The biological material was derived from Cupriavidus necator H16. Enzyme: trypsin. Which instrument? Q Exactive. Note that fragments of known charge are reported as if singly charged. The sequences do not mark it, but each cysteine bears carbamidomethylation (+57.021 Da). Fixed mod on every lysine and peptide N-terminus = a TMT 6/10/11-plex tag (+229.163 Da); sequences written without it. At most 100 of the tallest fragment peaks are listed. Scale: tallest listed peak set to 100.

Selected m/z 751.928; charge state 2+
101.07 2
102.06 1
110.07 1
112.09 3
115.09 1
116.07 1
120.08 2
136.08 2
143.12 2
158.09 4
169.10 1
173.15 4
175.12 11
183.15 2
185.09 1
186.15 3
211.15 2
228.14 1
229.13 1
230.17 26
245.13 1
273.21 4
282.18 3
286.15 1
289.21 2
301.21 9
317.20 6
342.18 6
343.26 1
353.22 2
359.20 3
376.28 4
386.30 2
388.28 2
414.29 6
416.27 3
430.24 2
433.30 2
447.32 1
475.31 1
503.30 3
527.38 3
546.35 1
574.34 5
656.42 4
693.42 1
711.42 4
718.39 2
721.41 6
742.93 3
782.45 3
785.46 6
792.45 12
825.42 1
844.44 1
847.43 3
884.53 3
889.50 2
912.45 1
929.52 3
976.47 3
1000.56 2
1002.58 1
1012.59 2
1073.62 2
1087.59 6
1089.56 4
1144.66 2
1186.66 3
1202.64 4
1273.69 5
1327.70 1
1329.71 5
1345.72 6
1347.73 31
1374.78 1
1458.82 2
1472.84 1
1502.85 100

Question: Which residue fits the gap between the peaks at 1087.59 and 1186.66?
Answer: Taking the difference yields 99.07, in agreement with valine (V), residue mass 99.07.

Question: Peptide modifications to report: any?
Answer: No, there is none to report.

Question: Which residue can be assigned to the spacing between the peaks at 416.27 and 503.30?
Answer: The residue mass of serine (S) is 87.03, which matches the gap of 87.03.

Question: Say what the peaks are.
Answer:
175.12 y1 +R
359.20 y3 +PS
430.24 y4 +A
711.42 y7 +PIA
782.45 y8 +A
929.52 y9 +F
1000.56 y10 +A
1087.59 y11 +S
1186.66 y12 +V
317.20 b1 +S
416.27 b2 +V
503.30 b3 +S
574.34 b4 +A
721.41 b5 +F
792.45 b6 +A
889.50 b7 +P
1002.58 b8 +I
1073.62 b9 +A
1144.66 b10 +A
158.09 y1-NH3
245.13 y2-NH3
342.18 y3-NH3
289.21 a1
388.28 a2
475.31 a3
546.35 a4
693.42 a5
742.93 precursor-H2O++
1502.85 precursor
282.18 internal API
353.22 internal APIA
112.09 Imm-R-NH3
120.08 Imm-F
230.17 intact tag

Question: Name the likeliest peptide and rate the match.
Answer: {"SVSAFAPIAAPSR": "confident"}

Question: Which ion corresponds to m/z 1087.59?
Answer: You are looking at y11 at m/z 1087.59, which corresponds to the last 11 residues (SAFAPIAAPSR), charge 1+.

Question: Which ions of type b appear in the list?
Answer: b1, b2, b3, b4, b5, b6, b7, b8, b9 and b10.

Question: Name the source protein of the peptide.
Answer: S-formylglutathione hydrolase (fghA, Q0K1Y9), residues 167 to 179.